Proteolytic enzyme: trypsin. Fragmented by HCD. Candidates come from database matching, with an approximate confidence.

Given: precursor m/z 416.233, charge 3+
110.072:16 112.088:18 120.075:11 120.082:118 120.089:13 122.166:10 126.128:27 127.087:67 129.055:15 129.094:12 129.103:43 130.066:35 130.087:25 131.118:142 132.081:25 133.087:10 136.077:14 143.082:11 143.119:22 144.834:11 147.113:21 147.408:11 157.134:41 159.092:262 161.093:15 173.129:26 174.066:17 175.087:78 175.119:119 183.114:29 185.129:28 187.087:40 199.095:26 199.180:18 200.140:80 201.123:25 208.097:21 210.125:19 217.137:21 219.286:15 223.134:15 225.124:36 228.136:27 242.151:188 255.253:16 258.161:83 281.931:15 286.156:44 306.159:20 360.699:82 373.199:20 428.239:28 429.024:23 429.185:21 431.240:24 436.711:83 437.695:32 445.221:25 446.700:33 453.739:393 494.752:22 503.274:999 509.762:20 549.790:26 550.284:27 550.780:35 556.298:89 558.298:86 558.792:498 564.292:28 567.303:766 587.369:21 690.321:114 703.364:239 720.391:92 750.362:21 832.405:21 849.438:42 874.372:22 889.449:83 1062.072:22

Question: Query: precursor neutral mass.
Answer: 1245.677 Da = 3 × (m/z − 1.00728).

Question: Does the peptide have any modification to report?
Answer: Modifications to report: none.

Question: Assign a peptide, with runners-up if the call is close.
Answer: IQVWFQNRR - 99%

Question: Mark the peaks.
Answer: Imm-R-NH3 at 112.09, Imm-F at 120.08, Imm-W at 159.09, y1 at 175.12, int. QV-CO at 200.14, y3 2+ at 223.13, b2-NH3 at 225.12, int. QV at 228.14, b2 at 242.15, int. VW-CO at 258.16, int. VW at 286.16, y5 2+ at 360.70, y3-NH3 at 428.24, y6 2+ at 453.74, y7 2+ at 503.27, y4-NH3 at 556.30, y8-NH3 2+ at 558.79, y8 2+ at 567.30, y5-NH3 at 703.36, y5 at 720.39, y6-NH3 at 889.45

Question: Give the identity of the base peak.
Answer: The peak at m/z 503.274 is assigned to y7 2+, which represents the last 7 residues (VWFQNRR), charge 2+.

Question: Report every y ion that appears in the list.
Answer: y1, y3, y5, y6, y7 and y8.